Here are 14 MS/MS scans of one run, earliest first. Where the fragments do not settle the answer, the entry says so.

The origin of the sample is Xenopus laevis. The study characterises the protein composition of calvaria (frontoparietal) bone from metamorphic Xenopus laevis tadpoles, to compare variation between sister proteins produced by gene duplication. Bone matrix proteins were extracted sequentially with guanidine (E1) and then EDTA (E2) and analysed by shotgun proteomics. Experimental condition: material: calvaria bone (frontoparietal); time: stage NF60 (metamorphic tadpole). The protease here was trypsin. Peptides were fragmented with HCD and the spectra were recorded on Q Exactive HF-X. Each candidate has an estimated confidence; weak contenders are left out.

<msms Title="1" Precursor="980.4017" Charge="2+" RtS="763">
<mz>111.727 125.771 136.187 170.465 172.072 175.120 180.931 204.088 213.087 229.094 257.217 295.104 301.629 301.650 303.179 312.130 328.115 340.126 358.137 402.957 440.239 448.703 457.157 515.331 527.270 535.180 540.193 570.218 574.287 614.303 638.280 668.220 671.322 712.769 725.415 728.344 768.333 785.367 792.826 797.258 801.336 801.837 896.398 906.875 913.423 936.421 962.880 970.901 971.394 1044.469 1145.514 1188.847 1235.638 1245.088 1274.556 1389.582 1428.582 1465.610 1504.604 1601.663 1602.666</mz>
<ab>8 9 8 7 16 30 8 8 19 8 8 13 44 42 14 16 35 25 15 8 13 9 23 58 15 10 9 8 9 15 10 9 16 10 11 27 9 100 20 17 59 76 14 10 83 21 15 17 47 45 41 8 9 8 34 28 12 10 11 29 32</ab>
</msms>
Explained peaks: 175.120 = y1 | 303.179 = y2 | 440.239 = y3 | 527.270 = y4 | 614.303 = y5 | 671.322 = y6 | 728.344 = y7 | 785.367 = y8 | 913.423 = y9 | 1044.469 = y10 | 1145.514 = y11 | 1274.556 = y12 | 1389.582 = y13 | 1504.604 = y14 | 1601.663 = y15 | 801.336 = y15++ | 358.137 = b4 | 570.218 = b6 | 768.333 = y8-NH3 | 896.398 = y9-NH3 | 448.703 = y9-NH3++ | 792.826 = y15-NH3++ | 906.875 = y18-NH3++ | 340.126 = b4-H2O | 668.220 = b7-NH3 | 797.258 = b8-NH3 | 970.901 = p-H2O++ | 971.394 = p-NH3++ | 172.072 = int GN | 213.087 = int PD | 229.094 = int GGN | 312.130 = int SSH | 328.115 = int PDD | 457.157 = int PDDE | 801.837 = y15++ isotope | 1602.666 = y15 isotope
Call: EGGNPDDETMQGGGSSHQR via the M+1 peak, probability 99%
Modified residues: none

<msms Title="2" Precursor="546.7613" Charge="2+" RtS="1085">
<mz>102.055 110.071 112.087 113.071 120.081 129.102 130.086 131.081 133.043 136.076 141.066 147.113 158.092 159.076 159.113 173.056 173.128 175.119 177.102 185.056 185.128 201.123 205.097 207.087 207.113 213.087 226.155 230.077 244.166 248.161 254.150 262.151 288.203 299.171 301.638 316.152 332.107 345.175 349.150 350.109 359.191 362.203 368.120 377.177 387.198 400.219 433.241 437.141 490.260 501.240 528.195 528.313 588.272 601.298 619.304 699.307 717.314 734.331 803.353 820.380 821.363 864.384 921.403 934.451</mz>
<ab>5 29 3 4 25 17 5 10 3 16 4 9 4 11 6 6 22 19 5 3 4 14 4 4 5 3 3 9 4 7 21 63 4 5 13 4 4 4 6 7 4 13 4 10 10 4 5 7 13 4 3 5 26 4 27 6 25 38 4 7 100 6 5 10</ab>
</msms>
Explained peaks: 175.119 = y1 | 262.151 = y2 | 377.177 = y3 | 490.260 = y4 | 619.304 = y5 | 734.331 = y6 | 821.363 = y7 | 934.451 = y8 | 159.076 = b2 | 359.191 = b4 | 158.092 = y1-NH3 | 601.298 = y5-H2O | 803.353 = y7-H2O | 141.066 = b2-H2O | 254.150 = b3-H2O | 131.081 = a2 | 244.166 = a3 | 173.128 = int SI-CO | 201.123 = int SI | 316.152 = int ISN[Deamidated] | 332.107 = int SN[Deamidated]E | 102.055 = E immonium | 112.087 = R-NH3 immonium
Call: ASISN[Deamidated]EIDSR, probability 99%
Modified residues: deamidation on N5

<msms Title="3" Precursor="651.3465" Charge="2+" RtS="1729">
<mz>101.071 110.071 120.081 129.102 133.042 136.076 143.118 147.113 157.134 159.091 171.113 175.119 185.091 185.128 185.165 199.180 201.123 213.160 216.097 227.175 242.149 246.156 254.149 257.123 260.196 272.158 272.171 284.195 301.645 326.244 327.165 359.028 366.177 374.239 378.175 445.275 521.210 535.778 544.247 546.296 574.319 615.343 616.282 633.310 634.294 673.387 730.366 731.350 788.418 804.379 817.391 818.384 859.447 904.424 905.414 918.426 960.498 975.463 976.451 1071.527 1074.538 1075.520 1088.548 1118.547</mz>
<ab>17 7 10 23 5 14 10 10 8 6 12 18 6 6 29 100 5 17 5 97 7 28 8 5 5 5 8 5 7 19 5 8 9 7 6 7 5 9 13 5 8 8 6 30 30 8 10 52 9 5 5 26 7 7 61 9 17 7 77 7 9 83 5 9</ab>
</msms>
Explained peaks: 175.119 = y1 | 246.156 = y2 | 521.210 = y4 | 634.294 = y5 | 731.350 = y6 | 366.177 = y6++ | 818.384 = y7 | 905.414 = y8 | 976.451 = y9 | 1075.520 = y10 | 227.175 = b2 | 326.244 = b3 | 199.180 = a2 | 143.118 = int VA-CO | 171.113 = int VA | 185.091 = int SP | 185.165 = int IV-CO | 213.160 = int IV | 284.195 = int IVA | 133.042 = C(cam) immonium
Call: IIVASSPIC[Carbamidomethyl]N[Deamidated]AR, probability 99%
Modified residues: carbamidomethylation on C9 and deamidation on N10

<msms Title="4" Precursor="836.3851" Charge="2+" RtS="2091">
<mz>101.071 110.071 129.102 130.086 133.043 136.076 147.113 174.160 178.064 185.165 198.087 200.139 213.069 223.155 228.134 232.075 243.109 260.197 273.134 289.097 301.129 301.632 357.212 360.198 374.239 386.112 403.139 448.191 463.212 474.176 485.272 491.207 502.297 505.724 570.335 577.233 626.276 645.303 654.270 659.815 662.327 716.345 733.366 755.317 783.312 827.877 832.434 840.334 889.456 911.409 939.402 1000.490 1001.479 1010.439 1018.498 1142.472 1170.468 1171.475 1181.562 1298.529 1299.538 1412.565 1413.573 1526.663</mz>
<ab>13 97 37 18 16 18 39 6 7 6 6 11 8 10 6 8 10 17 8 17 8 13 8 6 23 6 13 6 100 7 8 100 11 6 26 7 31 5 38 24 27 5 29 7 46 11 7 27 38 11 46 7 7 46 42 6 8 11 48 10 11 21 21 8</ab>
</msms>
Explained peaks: 147.113 = y1 | 260.197 = y2 | 374.239 = y3 | 502.297 = y4 | 662.327 = y5 | 733.366 = y6 | 832.434 = y7 | 889.456 = y8 | 1018.498 = y9 | 1181.562 = y10 | 659.815 = y11++ | 491.207 = b4 | 654.270 = b5 | 783.312 = b6 | 840.334 = b7 | 939.402 = b8 | 1010.439 = b9 | 505.724 = b9++ | 1170.468 = b10 | 1298.529 = b11 | 1412.565 = b12 | 129.102 = y1-H2O | 130.086 = y1-NH3 | 357.212 = y3-NH3 | 485.272 = y4-NH3 | 645.303 = y5-NH3 | 1000.490 = y9-H2O | 1001.479 = y9-NH3 | 213.069 = a2 | 463.212 = a4 | 626.276 = a5 | 755.317 = a6 | 911.409 = a8 | 1142.472 = a10 | 827.877 = p-NH3++ | 200.139 = int NI-CO | 228.134 = int NI | 232.075 = int AC[Carbamidomethyl] | 243.109 = int QN | 273.134 = int HY-CO | 289.097 = int C[Carbamidomethyl]Q | 301.129 = int HY | 403.139 = int C[Carbamidomethyl]QN | 474.176 = int AC[Carbamidomethyl]QN | 101.071 = Q immonium | 110.071 = H immonium | 133.043 = C(cam) immonium | 136.076 = Y immonium | 1171.475 = b10 isotope | 1299.538 = b11 isotope | 1413.573 = b12 isotope
Call: C[Pyro-carbamidomethyl]PLHYEGVAC[Carbamidomethyl]QNIK, probability 70%; else anything else, probability 30%

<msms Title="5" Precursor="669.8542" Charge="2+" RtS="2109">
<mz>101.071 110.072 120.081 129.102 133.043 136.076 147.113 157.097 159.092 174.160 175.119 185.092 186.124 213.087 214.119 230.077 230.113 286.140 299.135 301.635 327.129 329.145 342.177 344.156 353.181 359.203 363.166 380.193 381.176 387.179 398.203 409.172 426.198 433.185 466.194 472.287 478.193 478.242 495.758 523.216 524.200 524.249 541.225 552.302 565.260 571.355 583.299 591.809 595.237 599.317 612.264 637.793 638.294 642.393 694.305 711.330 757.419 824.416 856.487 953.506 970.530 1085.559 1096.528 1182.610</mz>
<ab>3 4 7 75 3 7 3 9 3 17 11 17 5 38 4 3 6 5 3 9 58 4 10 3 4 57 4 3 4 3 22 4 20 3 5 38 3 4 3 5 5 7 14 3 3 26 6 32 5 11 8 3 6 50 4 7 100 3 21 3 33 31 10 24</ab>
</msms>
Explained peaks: 175.119 = y1 | 359.203 = y3 | 472.287 = y4 | 571.355 = y5 | 642.393 = y6 | 757.419 = y7 | 856.487 = y8 | 970.530 = y9 | 1085.559 = y10 | 1182.610 = y11 | 591.809 = y11++ | 157.097 = b2 | 342.177 = y3-NH3 | 953.506 = y9-NH3 | 583.299 = y11-NH3++ | 466.194 = b5-NH3 | 565.260 = b6-NH3 | 129.102 = a2 | 185.092 = int PS | 186.124 = int NV-CO | 213.087 = int PN[Deamidated] | 214.119 = int NV | 230.077 = int N[Deamidated]N | 286.140 = int VDA | 327.129 = int PN[Deamidated]N | 329.145 = int N[Deamidated]NV | 426.198 = int VPN[Deamidated]N | 541.225 = int PN[Deamidated]NVD | 612.264 = int PN[Deamidated]NVDA
Call: GVPN[Deamidated]NVDAVLPSR, probability 99%
Modified residues: deamidation on N4

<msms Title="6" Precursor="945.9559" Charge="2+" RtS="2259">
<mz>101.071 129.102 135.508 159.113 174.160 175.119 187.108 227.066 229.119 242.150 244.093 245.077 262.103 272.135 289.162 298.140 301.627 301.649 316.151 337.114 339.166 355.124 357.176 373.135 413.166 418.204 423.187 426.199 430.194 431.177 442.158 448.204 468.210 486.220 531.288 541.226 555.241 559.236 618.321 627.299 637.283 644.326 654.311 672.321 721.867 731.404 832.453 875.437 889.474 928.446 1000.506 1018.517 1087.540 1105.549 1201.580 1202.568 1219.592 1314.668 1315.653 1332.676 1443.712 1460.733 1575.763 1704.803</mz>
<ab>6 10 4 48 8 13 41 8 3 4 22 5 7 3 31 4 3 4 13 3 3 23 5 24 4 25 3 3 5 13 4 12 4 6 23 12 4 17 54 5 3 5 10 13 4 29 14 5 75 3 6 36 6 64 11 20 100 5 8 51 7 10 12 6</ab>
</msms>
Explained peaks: 175.119 = y1 | 289.162 = y2 | 418.204 = y3 | 531.288 = y4 | 618.321 = y5 | 731.404 = y6 | 832.453 = y7 | 889.474 = y8 | 1018.517 = y9 | 1105.549 = y10 | 1219.592 = y11 | 1332.676 = y12 | 1460.733 = y13 | 1575.763 = y14 | 1704.803 = y15 | 187.108 = b2 | 316.151 = b3 | 431.177 = b4 | 559.236 = b5 | 672.321 = b6 | 272.135 = y2-NH3 | 1000.506 = y9-H2O | 1087.540 = y10-H2O | 1201.580 = y11-H2O | 1202.568 = y11-NH3 | 1314.668 = y12-H2O | 1315.653 = y12-NH3 | 1443.712 = y13-NH3 | 721.867 = y13-H2O++ | 298.140 = b3-H2O | 413.166 = b4-H2O | 541.226 = b5-H2O | 654.311 = b6-H2O | 159.113 = a2 | 644.326 = a6 | 227.066 = int ED-H2O | 229.119 = int VE | 242.150 = int QL | 244.093 = int DQ | 245.077 = int ED | 355.124 = int EDQ-H2O | 357.176 = int DQL | 373.135 = int EDQ | 486.220 = int EDQL | 101.071 = Q immonium
Call: SVEDQLNSEGTLSLENR, probability 75%; else anything else, probability 25%

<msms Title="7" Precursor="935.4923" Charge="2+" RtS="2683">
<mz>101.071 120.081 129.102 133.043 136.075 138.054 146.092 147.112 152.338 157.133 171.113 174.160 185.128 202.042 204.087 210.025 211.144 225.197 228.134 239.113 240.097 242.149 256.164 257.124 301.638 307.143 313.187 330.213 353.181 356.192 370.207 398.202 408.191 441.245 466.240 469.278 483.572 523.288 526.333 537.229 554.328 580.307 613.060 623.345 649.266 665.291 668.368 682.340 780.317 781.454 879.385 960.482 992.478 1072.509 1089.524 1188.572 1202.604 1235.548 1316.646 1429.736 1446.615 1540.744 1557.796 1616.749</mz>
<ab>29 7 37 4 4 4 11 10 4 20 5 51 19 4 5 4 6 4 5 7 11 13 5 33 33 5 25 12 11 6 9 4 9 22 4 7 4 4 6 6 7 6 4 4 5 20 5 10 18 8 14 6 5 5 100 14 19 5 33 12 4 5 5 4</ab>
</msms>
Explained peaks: 147.112 = y1 | 307.143 = y2 | 408.191 = y3 | 537.229 = y4 | 665.291 = y5 | 780.317 = y6 | 879.385 = y7 | 992.478 = y8 | 1089.524 = y9 | 1202.604 = y10 | 1316.646 = y11 | 1429.736 = y12 | 1557.796 = y13 | 185.128 = b2 | 313.187 = b3 | 441.245 = b4 | 554.328 = b5 | 668.368 = b6 | 781.454 = b7 | 129.102 = y1-H2O | 157.133 = a2 | 526.333 = a5 | 211.144 = int LP | 228.134 = int IN | 242.149 = int LQ | 257.124 = int QQ | 356.192 = int QIN | 370.207 = int LQQ | 469.278 = int QINL | 682.340 = int PIVDQE | 101.071 = Q immonium | 133.043 = C(cam) immonium
Call: ALQQINLPIVDQETC[Carbamidomethyl]K, probability 99%
Modified residues: carbamidomethylation on C15
Peptide ends: one end was not made by the enzyme

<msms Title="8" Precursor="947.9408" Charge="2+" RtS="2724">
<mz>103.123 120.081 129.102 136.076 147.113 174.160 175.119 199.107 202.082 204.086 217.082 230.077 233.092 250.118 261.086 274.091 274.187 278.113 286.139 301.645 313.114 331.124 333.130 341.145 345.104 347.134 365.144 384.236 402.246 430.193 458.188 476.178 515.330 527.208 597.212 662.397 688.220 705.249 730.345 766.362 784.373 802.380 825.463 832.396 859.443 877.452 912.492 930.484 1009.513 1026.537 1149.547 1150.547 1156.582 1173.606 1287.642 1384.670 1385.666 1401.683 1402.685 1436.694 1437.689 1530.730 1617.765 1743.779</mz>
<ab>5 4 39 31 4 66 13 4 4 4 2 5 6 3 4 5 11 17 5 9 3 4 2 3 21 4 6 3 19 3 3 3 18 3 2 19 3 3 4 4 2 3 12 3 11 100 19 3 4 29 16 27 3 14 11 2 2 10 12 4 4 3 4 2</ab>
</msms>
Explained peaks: 147.113 = y1 | 1149.547 = y10 | 1436.694 = y13 | 230.077 = b2 | 345.104 = b3 | 458.188 = b4 | 129.102 = y1-H2O | 527.208 = b5-H2O | 202.082 = a2 | 430.193 = a4 | 1150.547 = y10 isotope | 1437.689 = y13 isotope
Call: DNDISSIPQDSLTEMTK via the M+1 peak, probability 50%; else anything else, probability 50%

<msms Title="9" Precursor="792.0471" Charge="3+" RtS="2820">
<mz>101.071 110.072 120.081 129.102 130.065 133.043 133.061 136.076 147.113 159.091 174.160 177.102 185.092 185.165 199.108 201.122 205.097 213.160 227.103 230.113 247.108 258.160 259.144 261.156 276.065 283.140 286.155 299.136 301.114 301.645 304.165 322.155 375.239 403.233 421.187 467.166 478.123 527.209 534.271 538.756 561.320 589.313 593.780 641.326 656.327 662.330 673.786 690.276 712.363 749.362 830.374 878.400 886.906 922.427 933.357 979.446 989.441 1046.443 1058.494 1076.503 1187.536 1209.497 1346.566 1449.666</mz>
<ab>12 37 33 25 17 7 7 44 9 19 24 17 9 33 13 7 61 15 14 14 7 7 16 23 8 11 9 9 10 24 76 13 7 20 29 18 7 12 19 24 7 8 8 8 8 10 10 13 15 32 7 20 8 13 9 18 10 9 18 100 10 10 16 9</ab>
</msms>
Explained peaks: 147.113 = y1 | 261.156 = y3 | 421.187 = y4 | 534.271 = y5 | 662.330 = y6 | 749.362 = y7 | 878.400 = y8 | 979.446 = y9 | 1076.503 = y10 | 538.756 = y10++ | 1449.666 = y14 | 205.097 = b2 | 304.165 = b3 | 403.233 = b4 | 589.313 = b5 | 129.102 = y1-H2O | 1058.494 = y10-H2O | 1187.536 = y11-NH3 | 593.780 = y11-H2O++ | 286.155 = b3-H2O | 177.102 = a2 | 375.239 = a4 | 561.320 = a5 | 199.108 = int PT | 230.113 = int TQ | 656.327 = int PTESQI | 101.071 = Q immonium | 120.081 = F immonium | 133.043 = C(cam) immonium | 136.076 = Y immonium | 159.091 = W immonium
Call: GFVVWYTAGSTQPTESQIC[Carbamidomethyl]GGK via the M+1 peak, probability 99%
Modified residues: carbamidomethylation on C19

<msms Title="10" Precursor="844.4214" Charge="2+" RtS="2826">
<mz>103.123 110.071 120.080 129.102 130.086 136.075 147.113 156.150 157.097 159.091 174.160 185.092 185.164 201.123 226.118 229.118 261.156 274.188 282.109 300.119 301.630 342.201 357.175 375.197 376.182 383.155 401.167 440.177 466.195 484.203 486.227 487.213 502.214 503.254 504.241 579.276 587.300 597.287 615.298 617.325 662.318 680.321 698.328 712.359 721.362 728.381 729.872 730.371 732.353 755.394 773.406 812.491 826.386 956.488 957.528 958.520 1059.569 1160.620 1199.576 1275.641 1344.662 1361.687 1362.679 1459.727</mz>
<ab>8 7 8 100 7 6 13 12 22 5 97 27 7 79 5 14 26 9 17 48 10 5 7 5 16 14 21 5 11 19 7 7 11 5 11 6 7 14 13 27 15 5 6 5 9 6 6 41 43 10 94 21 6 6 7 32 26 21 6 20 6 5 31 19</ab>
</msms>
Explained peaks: 147.113 = y1 | 261.156 = y2 | 376.182 = y3 | 504.241 = y4 | 617.325 = y5 | 732.353 = y6 | 958.520 = y8 | 1059.569 = y9 | 1160.620 = y10 | 1275.641 = y11 | 1362.679 = y12 | 1459.727 = y13 | 730.371 = y13++ | 229.118 = b2 | 956.488 = b9 | 129.102 = y1-H2O | 130.086 = y1-NH3 | 486.227 = y4-H2O | 487.213 = y4-NH3 | 1344.662 = y12-H2O | 721.362 = y13-H2O++ | 201.123 = a2 | 282.109 = int PSD-H2O | 300.119 = int PSD | 342.201 = int LLD | 357.175 = int DLQ | 401.167 = int PSDT | 502.214 = int PSDTT | 615.298 = int PSDTTL
Call: DIPSDTTLLDLQN[Deamidated]NK, probability 90%; else DIPSDTTLLDLQNN[Deamidated]K, probability 5%
Modified residues: deamidation on N13

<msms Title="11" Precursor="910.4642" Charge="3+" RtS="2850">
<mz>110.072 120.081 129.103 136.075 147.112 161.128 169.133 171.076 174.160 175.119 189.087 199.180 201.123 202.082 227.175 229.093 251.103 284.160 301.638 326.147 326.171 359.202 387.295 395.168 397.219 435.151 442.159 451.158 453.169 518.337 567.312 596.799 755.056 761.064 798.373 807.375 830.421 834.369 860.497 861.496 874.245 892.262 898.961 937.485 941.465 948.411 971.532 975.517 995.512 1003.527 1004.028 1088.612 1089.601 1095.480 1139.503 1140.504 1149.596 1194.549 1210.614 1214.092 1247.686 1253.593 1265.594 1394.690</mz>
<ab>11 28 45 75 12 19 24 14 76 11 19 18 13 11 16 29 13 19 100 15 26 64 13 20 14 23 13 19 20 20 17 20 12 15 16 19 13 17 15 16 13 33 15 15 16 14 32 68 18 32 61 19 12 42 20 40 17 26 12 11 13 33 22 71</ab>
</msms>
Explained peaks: 175.119 = y1 | 359.202 = y3 | 941.465 = y8 | 1003.527 = y18++ | 1214.092 = y22++ | 189.087 = b2 | 1247.686 = y12-CH4SO | 971.532 = y18-CH4SO++ | 171.076 = b2-H2O | 284.160 = b3-H2O | 110.072 = H immonium | 136.075 = Y immonium | 1004.028 = y18++ isotope
Call: TSLNSGYPIDLQQGISLGQM[Oxidation]HLPSR via the M+1 peak, probability 75%; else anything else, probability 25%

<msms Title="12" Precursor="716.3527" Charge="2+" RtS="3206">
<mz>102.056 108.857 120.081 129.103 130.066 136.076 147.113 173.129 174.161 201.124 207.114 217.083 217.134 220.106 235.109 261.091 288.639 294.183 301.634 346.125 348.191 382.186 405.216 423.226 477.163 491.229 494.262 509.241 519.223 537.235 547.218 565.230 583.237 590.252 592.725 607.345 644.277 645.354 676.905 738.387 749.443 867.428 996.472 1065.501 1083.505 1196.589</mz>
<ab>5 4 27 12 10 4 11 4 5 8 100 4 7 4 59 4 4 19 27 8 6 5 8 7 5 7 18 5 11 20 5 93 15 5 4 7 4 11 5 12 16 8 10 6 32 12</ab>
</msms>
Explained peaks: 147.113 = y1 | 294.183 = y2 | 423.226 = y3 | 494.262 = y4 | 607.345 = y5 | 738.387 = y6 | 867.428 = y7 | 996.472 = y8 | 1083.505 = y9 | 1196.589 = y10 | 235.109 = b2 | 348.191 = b3 | 129.103 = y1-H2O | 405.216 = y3-H2O | 1065.501 = y9-H2O | 207.114 = a2 | 173.129 = int LS-CO | 201.124 = int LS | 217.083 = int SE | 261.091 = int EM | 346.125 = int SEE | 477.163 = int SEEM | 102.056 = E immonium | 120.081 = F immonium
Call: SFLSEEMIAEFK via the M+1 peak, probability 90%
Modified residues: none

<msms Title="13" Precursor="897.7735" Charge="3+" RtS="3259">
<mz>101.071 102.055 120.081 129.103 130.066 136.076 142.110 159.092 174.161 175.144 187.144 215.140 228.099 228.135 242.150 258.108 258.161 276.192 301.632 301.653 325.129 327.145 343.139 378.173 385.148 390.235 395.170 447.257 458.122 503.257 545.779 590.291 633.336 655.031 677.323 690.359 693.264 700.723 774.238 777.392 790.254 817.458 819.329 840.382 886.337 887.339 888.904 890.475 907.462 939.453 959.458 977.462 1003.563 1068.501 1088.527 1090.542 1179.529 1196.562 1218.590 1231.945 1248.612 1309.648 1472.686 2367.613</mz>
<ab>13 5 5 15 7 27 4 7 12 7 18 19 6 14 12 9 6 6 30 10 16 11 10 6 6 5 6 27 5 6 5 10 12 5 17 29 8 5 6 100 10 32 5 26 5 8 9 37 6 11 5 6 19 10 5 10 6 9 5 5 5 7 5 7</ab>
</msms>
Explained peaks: 503.257 = y4 | 590.291 = y5 | 677.323 = y6 | 840.382 = y7 | 939.453 = y8 | 1068.501 = y9 | 1196.562 = y10 | 1309.648 = y11 | 1472.686 = y12 | 215.140 = b2 | 977.462 = b8 | 1090.542 = b9 | 1218.590 = b10 | 129.103 = y1-H2O | 1179.529 = y10-NH3 | 959.458 = b8-H2O | 187.144 = a2 | 101.071 = Q immonium | 102.055 = E immonium | 136.076 = Y immonium
Call: TIVQYEENIQYLQEVYSSNQNK via the M+1 peak, probability 99%
Modified residues: none

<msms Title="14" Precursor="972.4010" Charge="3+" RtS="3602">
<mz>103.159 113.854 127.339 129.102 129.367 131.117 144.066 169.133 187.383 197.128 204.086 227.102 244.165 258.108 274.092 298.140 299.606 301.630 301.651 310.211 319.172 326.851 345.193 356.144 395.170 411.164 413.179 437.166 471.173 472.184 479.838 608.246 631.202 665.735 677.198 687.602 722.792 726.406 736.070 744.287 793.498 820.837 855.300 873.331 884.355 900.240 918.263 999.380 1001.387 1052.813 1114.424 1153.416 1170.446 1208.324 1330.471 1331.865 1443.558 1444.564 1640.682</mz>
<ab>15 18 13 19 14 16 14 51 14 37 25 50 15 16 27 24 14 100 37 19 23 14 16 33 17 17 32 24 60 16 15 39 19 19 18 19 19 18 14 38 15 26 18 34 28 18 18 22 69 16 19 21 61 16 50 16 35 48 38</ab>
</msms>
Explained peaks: 319.172 = y3 | 608.246 = y5 | 884.355 = y7 | 999.380 = y8 | 1170.446 = y10 | 1330.471 = y11 | 665.735 = y11++ | 1443.558 = y12 | 744.287 = b6 | 1153.416 = y10-NH3 | 310.211 = int PVL | 356.144 = int PEE | 471.173 = int PEED | 631.202 = int PEEDC[Carbamidomethyl] | 1444.564 = y12 isotope
Call: C[Carbamidomethyl]IPEEDC[Carbamidomethyl]LEQPVLC[Carbamidomethyl]GNDFEC[Carbamidomethyl]ESGR via the M+2 peak, probability 90%
Modified residues: carbamidomethylation on C1, carbamidomethylation on C7, carbamidomethylation on C14 and carbamidomethylation on C20